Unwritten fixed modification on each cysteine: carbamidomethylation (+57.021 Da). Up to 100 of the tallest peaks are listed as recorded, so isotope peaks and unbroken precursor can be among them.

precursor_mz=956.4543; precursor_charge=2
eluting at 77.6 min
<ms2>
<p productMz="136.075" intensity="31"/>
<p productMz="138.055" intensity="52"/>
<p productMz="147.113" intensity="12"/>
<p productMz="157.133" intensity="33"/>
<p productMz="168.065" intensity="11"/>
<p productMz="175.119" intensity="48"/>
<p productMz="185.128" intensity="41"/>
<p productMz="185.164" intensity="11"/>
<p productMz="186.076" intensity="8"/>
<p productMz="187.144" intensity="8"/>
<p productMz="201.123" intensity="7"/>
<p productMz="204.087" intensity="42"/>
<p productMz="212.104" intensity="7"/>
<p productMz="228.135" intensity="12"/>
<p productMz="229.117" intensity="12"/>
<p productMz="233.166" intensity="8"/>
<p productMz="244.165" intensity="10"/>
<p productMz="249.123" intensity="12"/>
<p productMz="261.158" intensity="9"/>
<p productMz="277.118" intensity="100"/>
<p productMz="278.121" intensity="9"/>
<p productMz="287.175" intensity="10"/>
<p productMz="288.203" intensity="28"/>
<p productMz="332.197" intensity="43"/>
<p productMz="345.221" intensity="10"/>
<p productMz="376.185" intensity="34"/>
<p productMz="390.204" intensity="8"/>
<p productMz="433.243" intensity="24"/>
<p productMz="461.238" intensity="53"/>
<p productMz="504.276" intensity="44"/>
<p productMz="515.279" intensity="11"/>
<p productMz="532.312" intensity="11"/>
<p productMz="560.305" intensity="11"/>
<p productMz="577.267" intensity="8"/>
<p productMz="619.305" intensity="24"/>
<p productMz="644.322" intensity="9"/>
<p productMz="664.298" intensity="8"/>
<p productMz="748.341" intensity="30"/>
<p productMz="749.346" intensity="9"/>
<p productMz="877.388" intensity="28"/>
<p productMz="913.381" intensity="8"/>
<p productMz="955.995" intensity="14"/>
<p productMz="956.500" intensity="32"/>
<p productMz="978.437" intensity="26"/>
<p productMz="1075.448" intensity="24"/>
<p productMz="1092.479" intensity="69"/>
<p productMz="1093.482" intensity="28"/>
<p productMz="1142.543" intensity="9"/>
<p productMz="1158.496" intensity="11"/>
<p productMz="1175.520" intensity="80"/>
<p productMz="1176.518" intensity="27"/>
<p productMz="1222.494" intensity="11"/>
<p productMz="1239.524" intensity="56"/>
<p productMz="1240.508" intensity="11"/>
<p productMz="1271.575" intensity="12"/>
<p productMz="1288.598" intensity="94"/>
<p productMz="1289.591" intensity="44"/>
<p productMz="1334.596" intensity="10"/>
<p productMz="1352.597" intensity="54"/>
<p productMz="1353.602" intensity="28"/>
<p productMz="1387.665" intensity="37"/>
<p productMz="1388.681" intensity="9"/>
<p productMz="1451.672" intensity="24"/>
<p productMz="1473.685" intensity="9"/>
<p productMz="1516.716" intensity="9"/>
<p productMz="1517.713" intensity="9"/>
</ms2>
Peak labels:
  175.119 y1
  288.203 y2
  504.276 y4
  619.305 y5
  748.341 y6
  877.388 y7
  978.437 y8
  1092.479 y9
  1239.524 y10
  1352.597 y11
  1451.672 y12
  185.128 b2
  332.197 b3
  461.238 b4
  560.305 b5
  1075.448 y9-NH3
  1175.520 y10-CH4SO
  1222.494 y10-NH3
  1288.598 y11-CH4SO
  1334.596 y11-H2O
  1387.665 y12-CH4SO
  1516.716 y13-CH4SO
  157.133 a2
  433.243 a4
  532.312 a5
  201.123 internal EV-CO
  229.117 internal EV
  233.166 internal LF-CO
  249.123 internal FE-CO
  261.158 internal LF
  277.118 internal FE
  376.185 internal FEV
  390.204 internal LFE
  278.121 internal FE isotope
  749.346 y6 isotope
  1093.482 y9 isotope
  1176.518 y10-CH4SO isotope
  1289.591 y11-CH4SO isotope
  1353.602 y11 isotope
  1517.713 y13-CH4SO isotope
Possible identities:
1. ALFEVLM(+15.99)NTEEDSEIR	99%
Modified residues: oxidation on M7; Elemental formula: C81H130N20O31S; Calculated mass: 1910.8932 Da; Share of listed intensity explained: 77%; Bond coverage: 13 of 15; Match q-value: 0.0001; Observed mass: 1910.894 Da; Order not shown by the fragments: A1-L2, S13-E14

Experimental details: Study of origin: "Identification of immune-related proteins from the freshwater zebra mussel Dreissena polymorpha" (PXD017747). organism=Dreissena polymorpha. Proteolytic enzyme: trypsin. Instrument = Q Exactive HF.